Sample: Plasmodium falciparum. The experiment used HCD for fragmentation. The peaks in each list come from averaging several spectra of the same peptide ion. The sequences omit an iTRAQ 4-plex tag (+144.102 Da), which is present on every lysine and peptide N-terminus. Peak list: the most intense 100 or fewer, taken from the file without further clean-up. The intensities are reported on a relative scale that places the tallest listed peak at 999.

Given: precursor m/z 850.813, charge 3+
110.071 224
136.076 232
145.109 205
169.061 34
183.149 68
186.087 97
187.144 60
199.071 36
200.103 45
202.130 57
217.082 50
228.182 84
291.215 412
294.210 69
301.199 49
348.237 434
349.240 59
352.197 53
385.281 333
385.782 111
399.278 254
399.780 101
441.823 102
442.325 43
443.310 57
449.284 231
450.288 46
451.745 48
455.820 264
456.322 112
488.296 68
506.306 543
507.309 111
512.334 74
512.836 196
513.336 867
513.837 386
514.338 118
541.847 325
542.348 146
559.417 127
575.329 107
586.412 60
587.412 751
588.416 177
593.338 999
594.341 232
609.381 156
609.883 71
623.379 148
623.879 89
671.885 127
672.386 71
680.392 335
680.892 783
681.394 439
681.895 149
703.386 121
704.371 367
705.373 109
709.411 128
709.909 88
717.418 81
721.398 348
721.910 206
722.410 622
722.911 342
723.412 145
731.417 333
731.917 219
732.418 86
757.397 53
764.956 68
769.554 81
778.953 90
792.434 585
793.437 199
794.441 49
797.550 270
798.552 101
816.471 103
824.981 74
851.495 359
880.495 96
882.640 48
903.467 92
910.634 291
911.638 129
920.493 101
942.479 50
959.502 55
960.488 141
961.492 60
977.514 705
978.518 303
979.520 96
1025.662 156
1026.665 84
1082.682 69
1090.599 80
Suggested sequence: GIKPILNGYDTIGQAQSGTGK - secure
Modifications: only the fixed ones; Formula: C104[13C]9H188N29[15N]3O34; Monoisotopic mass: 2549.4179 Da; Explained intensity: 63%; Bonds covered: 15 of 20
Interpreted peaks: imm. Y 136.076, cleaved tag 145.109, internal GQ 186.087, internal DT-H2O 199.071, internal QA 200.103, b1 202.130, internal DT 217.082, y1 291.215, b3^2 294.210, y2 348.237, y2 isotope 349.240, y6-H2O^2 352.197, b5^2 399.278, b5^2 isotope 399.780, y3 449.284, y3 isotope 450.288, y8-H2O^2 451.745, b6^2 455.820, b6^2 isotope 456.322, y4-H2O 488.296, y4 506.306, y4 isotope 507.309, a3 559.417, y5-H2O 575.329, b3 587.412, b3 isotope 588.416, y5 593.338, y5 isotope 594.341, b10-NH3^2 671.885, b10-NH3^2 isotope 672.386, b10^2 680.392, y6-H2O 703.386, y6-NH3 704.371, y6-NH3 isotope 705.373, y6 721.398, b11-H2O^2 721.910, b11-NH3^2 722.410, b11-NH3^2 isotope 722.911, b11-NH3^2 2nd isotope 723.412, a5 769.554, b12-NH3^2 778.953, y7 792.434, y7 isotope 793.437, y7 2nd isotope 794.441, b5 797.550, b5 isotope 798.552, a6 882.640, y8-NH3 903.467, b6 910.634, b6 isotope 911.638, y8 920.493, y9-H2O 959.502, y9-NH3 960.488, y9-NH3 isotope 961.492, y9 977.514, y9 isotope 978.518, y9 2nd isotope 979.520, y10 1090.599